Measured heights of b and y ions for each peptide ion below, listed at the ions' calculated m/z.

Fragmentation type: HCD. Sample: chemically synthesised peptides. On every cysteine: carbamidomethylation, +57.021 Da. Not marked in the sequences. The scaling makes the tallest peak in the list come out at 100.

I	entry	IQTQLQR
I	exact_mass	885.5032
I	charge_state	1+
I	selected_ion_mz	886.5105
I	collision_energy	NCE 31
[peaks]
175.12 100 <y1>
242.15 56 <b2>
471.26 51 <b4>
343.20 43 <b3>
584.34 40 <b5>
416.26 16 <y3>
$$$$

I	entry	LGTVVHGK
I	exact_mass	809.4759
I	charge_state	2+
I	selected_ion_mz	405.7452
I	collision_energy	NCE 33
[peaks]
341.19 100 <y3>
697.40 69 <y7>
440.26 46 <y4>
204.13 28 <y2>
539.33 24 <y5>
171.11 23 <b2>
640.38 23 <y6>
147.11 18 <y1>
272.16 7 <b3>
320.69 5 <y6^2+>
349.20 5 <y7^2+>
270.17 1 <y5^2+>
371.23 1 <b4>
$$$$

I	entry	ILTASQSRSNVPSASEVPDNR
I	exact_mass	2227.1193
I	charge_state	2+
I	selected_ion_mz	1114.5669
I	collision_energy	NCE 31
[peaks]
289.16 100 <y2>
1939.97 39 <b19>
501.24 21 <y4>
1071.51 21 <y10>
600.31 17 <y5>
1628.82 15 <b16>
175.12 10 <y1>
1157.63 9 <b11>
1727.89 8 <b17>
816.38 4 <y7>
857.48 4 <b8>
887.42 4 <y8>
1170.57 4 <y11>
1371.65 4 <y13>
729.35 3 <y6>
915.44 3 <y17^2+>
$$$$

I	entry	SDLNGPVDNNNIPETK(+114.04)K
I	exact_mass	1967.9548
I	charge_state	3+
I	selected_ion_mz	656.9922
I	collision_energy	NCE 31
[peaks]
716.39 100 <y5>
358.70 22 <y5^2+>
490.30 12 <y3>
203.07 6 <b2>
389.25 6 <y2>
1140.49 6 <b11>
619.34 5 <y4>
316.15 4 <b3>
430.19 4 <b4>
741.88 4 <y12^2+>
829.48 4 <y6>
487.21 3 <b5>
770.39 3 <y13^2+>
1026.45 3 <b10>
683.34 2 <b7>
147.11 1 <y1>
798.36 1 <b8>
827.41 1 <y14^2+>
912.41 1 <b9>
943.52 1 <y7>
1286.63 1 <y10>
$$$$

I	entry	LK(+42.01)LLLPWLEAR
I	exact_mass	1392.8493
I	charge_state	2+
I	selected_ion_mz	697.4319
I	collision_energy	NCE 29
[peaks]
771.41 100 <y6>
1110.67 72 <y9>
284.20 64 <b2>
397.28 52 <b3>
997.58 44 <y8>
884.50 35 <y7>
510.36 25 <b4>
623.45 7 <b5>
246.16 5 <y2>
175.12 2 <y1>
375.20 2 <y3>
640.89 2 <y10^2+>
674.36 2 <y5>
386.21 1 <y6^2+>
488.28 1 <y4>
$$$$

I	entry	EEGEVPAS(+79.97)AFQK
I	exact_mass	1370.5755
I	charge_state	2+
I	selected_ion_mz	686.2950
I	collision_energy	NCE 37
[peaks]
316.11 100 <b3>
828.37 97 <y7>
147.11 89 <y1>
259.09 82 <b2>
445.16 67 <b4>
275.17 66 <y2>
422.24 66 <y3>
414.69 60 <y7^2+>
493.28 38 <y4>
927.43 20 <y8>
660.28 17 <y5>
$$$$

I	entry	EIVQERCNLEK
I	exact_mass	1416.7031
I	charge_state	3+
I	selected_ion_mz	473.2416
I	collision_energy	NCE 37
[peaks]
147.11 100 <y1>
538.76 68 <y8^2+>
588.30 55 <y9^2+>
276.16 37 <y2>
474.73 31 <y7^2+>
1029.48 23 <b8>
948.46 18 <y7>
410.21 17 <y6^2+>
243.13 14 <b2>
389.24 12 <y3>
819.41 8 <y6>
663.31 7 <y5>
1076.52 7 <y8>
503.28 5 <y4>
644.84 3 <y10^2+>
$$$$

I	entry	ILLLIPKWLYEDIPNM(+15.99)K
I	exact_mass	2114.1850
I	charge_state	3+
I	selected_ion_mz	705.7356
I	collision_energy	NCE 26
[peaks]
775.39 100 <y12^2+>
227.18 92 <b2>
945.02 77 <y15^2+>
505.24 67 <y4>
340.26 49 <b3>
831.93 41 <y13^2+>
453.34 34 <b4>
888.47 31 <y14^2+>
618.33 16 <y5>
733.35 16 <y6>
862.40 15 <y7>
1025.46 15 <y8>
566.43 12 <b5>
1001.56 9 <y16^2+>
1324.62 8 <y10>
1090.74 7 <b9>
977.65 6 <b8>
1549.77 6 <y12>
1138.54 5 <y9>
1497.87 5 <b12>
726.86 4 <y11^2+>
294.15 3 <y2>
408.19 3 <y3>
253.13 2 <y4^2+>
513.23 2 <y8^2+>
749.44 2 <b12^2+>
147.11 1 <y1>
$$$$